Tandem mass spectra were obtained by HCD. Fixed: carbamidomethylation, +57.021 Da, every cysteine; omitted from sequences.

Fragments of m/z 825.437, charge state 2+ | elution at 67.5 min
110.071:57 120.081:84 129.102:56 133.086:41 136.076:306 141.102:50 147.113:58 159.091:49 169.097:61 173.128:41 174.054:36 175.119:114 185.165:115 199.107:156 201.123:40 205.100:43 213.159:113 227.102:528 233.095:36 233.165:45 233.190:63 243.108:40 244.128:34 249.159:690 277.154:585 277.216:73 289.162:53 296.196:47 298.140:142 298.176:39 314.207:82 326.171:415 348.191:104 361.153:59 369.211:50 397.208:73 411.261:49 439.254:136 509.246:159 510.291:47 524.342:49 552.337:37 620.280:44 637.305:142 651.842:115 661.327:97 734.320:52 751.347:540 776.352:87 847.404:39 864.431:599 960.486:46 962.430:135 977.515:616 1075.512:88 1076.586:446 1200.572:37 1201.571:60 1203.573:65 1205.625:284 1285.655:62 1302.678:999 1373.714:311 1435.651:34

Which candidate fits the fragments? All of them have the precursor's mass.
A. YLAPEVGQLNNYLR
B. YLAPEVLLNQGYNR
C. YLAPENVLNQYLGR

Which one? B, YLAPEVLLNQGYNR.

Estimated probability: 99%
Peaks accounted for: 136.076: Imm-Y; 141.102: internal AP-28; 169.097: internal AP; 175.119: y1; 185.165: internal VL-28; 199.107: internal PE-28; 213.159: internal VL; 227.102: internal PE; 243.108: internal NQ; 249.159: a2; 277.154: b2; 289.162: y2; 298.140: internal APE; 326.171: internal PEV; 348.191: b3; 397.208: internal APEV; 439.254: internal PEVL; 509.246: y4; 552.337: internal PEVLL; 620.280: y5-17; 637.305: y5; 651.842: y11(2+); 734.320: y6-17; 751.347: y6; 847.404: y7-17; 864.431: y7; 960.486: y8-17; 977.515: y8; 1076.586: y9; 1205.625: y10; 1285.655: y11-17; 1302.678: y11; 1373.714: y12